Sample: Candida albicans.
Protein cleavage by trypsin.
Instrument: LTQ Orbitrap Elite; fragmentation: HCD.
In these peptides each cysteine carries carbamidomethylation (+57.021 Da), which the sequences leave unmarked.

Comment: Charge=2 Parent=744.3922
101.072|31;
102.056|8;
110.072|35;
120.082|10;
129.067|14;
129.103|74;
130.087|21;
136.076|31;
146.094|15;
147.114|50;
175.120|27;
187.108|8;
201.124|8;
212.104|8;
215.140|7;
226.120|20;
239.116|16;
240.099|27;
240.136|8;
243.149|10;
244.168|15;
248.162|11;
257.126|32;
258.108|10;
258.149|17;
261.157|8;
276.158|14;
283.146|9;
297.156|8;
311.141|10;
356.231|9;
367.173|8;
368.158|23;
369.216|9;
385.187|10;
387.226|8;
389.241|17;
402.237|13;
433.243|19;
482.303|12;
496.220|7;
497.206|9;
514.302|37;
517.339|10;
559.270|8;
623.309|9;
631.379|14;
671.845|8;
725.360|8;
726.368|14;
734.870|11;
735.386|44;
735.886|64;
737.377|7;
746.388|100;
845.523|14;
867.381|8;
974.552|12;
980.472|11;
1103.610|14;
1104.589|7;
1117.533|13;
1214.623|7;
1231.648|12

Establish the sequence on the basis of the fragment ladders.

Neutral mass 1486.770 Da (precursor m/z 744.3922, 2+).

From the C-terminus, the y series, with water plus one proton (19.018) as its origin:
y1 147.114: +128.096 = K
y2 276.158: +129.044 = E
y3 389.241: +113.083 = L/I
y4 517.339: +128.098 = K
y5 631.379: +114.040 = N
y7 845.523: +214.144 = a gap that could be L/I + T
y8 974.552: +129.029 = E
y9 1103.610: +129.058 = E
How far from the last y ion to MH+? 384.17 = a gap of unknown composition

b series (read from the N-terminus; start 1.007, a proton):
b2 257.126: +256.119 = a gap consistent with Q + Q
b3 385.187: +128.061 = Q

Reading, N- to C-terminus: <256.119>QEE<214.144>NKLEK (unresolved stretches are given as masses). Mass does not tell L from I, so L stands for either.

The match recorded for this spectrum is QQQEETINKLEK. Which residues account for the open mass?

256.119 = QQ (calculated 256.117)
214.144 = TI (calculated 214.132)
The peptide's calculated mass is 1486.763 Da.

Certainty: 99%
Peak annotations: a1+ = 101.072; E immonium = 102.056; y1-H2O+ = 129.103; y1-NH3+ = 130.087; y1+ = 147.114; internal TI = 215.140; b2-H2O+ = 239.116; b2-NH3+ = 240.099; b2+ = 257.126; internal QE = 258.108; y2-H2O+ = 258.149; y2+ = 276.158; internal INK = 356.231; b3-H2O+ = 367.173; b3-NH3+ = 368.158; b3+ = 385.187; y3+ = 389.241; b4-H2O+ = 496.220; b4-NH3+ = 497.206; y4+ = 517.339; y5+ = 631.379; y11-NH3++ = 671.845; precursor-H2O++ = 735.386; precursor-NH3++ = 735.886; y7+ = 845.523; y8+ = 974.552; y9+ = 1103.610; y10-NH3+ = 1214.623; y10+ = 1231.648